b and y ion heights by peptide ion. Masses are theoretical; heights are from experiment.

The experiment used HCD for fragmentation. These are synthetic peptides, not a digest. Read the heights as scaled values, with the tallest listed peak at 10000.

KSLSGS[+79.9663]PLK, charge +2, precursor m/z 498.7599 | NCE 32
147.113  10000 y(1)
216.134  1321 b(2)
260.197  1321 y(2)
329.218  566 b(3)
357.250  6041 y(3)
391.196  566 y(7)++
640.270  3210 b(6)
668.302  755 y(6)
850.407  1887 b(8)
868.418  2832 y(8)

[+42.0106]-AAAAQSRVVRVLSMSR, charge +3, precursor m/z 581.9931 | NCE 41
175.119  4700 y(1)
185.092  10000 b(2)
256.129  5000 b(3)
262.151  600 y(2)
327.166  1000 b(4)
393.191  600 y(3)
424.742  400 y(7)++
455.225  200 b(5)
474.276  600 y(8)++
480.223  2000 y(4)
523.811  1000 y(9)++
526.802  1600 b(10)++
576.336  2400 b(11)++
593.308  2300 y(5)
645.377  300 y(11)++
676.394  1100 b(13)++
692.376  4800 y(6)
698.358  500 b(7)
709.406  700 y(12)++
741.914  600 b(14)++
744.925  500 y(13)++
780.444  900 y(14)++
785.430  900 b(15)++
797.426  300 b(8)
815.962  300 y(15)++
896.495  300 b(9)

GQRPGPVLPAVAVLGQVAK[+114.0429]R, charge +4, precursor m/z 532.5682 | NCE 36
175.119  1700 y(1)
186.087  1000 b(2)
294.185  800 y(4)++
297.161  1600 b(6)++
342.188  1400 b(3)
346.696  1500 b(7)++
403.238  1899 b(8)++
417.257  1400 y(2)
443.267  400 y(7)++
451.764  300 b(9)++
487.283  600 b(10)++
488.294  5601 y(3)
496.263  1400 b(5)
536.817  900 b(11)++
572.335  600 b(12)++
587.362  4299 y(4)
661.899  1200 y(12)++
692.384  7798 b(7)
715.421  1899 y(5)
772.442  10000 y(6)
805.468  5098 b(8)
885.526  6602 y(7)
973.558  500 b(10)
984.595  2500 y(8)
1055.632  2700 y(9)
1154.700  1100 y(10)
1225.738  400 y(11)

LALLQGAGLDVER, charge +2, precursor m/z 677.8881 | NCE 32
175.119  1000 y(1)
185.128  5000 b(2)
298.213  6401 b(3)
304.162  400 y(2)
403.230  1801 y(3)
411.297  700 b(4)
472.743  300 y(9)++
518.257  1100 y(4)
529.285  200 y(10)++
539.355  200 b(5)
631.341  400 y(5)
688.362  2600 y(6)
759.400  1500 y(7)
816.421  10000 y(8)
944.480  5801 y(9)
1057.564  2900 y(10)
1170.648  700 y(11)
1241.685  200 y(12)

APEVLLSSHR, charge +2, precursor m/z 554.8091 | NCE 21
169.097  2100 b(2)
175.119  1400 y(1)
298.140  2900 b(3)
312.178  900 y(2)
397.208  4700 b(4)
399.210  2500 y(3)
406.243  500 y(7)++
470.764  2900 y(8)++
486.242  6802 y(4)
510.292  4500 b(5)
519.291  10000 y(9)++
599.326  8398 y(5)
623.376  3201 b(6)
710.408  600 b(7)
712.410  7300 y(6)
811.478  2900 y(7)
934.499  700 b(9)
940.521  2700 y(8)
1037.574  200 y(9)

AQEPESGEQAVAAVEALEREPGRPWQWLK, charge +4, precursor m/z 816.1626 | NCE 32
147.113  1200 y(1)
200.103  10000 b(2)
329.146  3799 b(3)
584.325  800 y(9)++
648.846  300 y(10)++
699.294  700 b(7)
712.716  700 y(18)+++
745.739  600 y(19)+++
760.414  500 y(5)
769.418  900 y(20)+++
812.104  900 y(21)+++
857.467  400 y(6)
874.126  1000 y(23)+++
883.478  1200 y(14)++
903.137  1400 y(24)+++
946.151  400 y(25)+++
948.000  1000 y(15)++
978.502  8198 y(26)+++
997.534  1200 y(16)++
1001.485  500 b(27)+++
1013.568  300 y(7)
1033.052  1899 y(17)++
1068.571  5000 y(18)++
1070.589  600 y(8)
1118.105  3101 y(19)++
1153.624  3799 y(20)++
1167.642  600 y(9)
1217.653  2700 y(21)++
1282.174  1100 y(22)++
1310.685  1400 y(23)++
1354.201  2600 y(24)++
1418.722  600 y(25)++

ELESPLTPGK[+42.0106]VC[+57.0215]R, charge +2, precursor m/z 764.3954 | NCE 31
175.119  300 y(1)
243.134  1200 b(2)
335.150  300 y(2)
372.177  600 b(3)
379.703  500 y(6)++
430.226  400 y(7)++
434.218  400 y(3)
459.209  200 b(4)
535.295  1000 y(9)++
578.811  300 y(10)++
661.345  400 y(5)
669.345  100 b(6)
758.398  10000 y(6)
770.393  300 b(7)
859.445  3000 y(7)
972.530  1000 y(8)
1069.582  6499 y(9)
1156.614  2100 y(10)
1285.657  900 y(11)